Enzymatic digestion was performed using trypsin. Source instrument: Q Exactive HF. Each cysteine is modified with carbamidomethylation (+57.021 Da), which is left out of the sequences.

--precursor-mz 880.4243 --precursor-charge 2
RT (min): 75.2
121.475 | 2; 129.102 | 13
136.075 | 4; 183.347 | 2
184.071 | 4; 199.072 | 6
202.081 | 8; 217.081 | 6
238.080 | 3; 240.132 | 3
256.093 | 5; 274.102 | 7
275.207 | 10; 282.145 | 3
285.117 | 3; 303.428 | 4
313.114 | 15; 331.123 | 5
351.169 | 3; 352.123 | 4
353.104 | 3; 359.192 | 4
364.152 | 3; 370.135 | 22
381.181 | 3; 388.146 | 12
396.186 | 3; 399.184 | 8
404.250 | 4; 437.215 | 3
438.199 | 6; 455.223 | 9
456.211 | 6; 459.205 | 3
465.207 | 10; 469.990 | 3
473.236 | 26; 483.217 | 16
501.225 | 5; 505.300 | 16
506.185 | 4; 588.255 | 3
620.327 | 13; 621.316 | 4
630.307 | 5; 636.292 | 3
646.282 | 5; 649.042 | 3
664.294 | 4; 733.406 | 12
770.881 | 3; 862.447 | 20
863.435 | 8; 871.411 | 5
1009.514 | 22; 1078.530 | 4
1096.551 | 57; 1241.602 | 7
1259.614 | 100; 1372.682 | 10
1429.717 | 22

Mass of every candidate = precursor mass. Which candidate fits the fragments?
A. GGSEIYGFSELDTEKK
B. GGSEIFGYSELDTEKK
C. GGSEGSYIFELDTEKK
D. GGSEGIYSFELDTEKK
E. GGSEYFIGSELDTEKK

It's D: GGSEGIYSFELDTEKK.

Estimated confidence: near certain
What each peak is:
y2	275.207
y3	404.250
y4	505.300
y5	620.327
y6	733.406
y7	862.447
y8	1009.514
y9	1096.551
y10	1259.614
y10^2	630.307
y11	1372.682
y12	1429.717
b3	202.081
b4	331.123
b5	388.146
b6	501.225
b7	664.294
y1-H2O	129.102
y9-H2O	1078.530
y10-H2O	1241.602
y13-H2O^2	770.881
b3-H2O	184.071
b4-H2O	313.114
b5-H2O	370.135
b6-H2O	483.217
b7-H2O	646.282
a6	473.236
a7	636.292
prec-H2O^2	871.411
int SE-H2O	199.072
int SE	217.081
int GSE-H2O	256.093
int GSE	274.102
int TEK	359.192
int SFE	364.152
int ELDT	459.205
Y immonium	136.075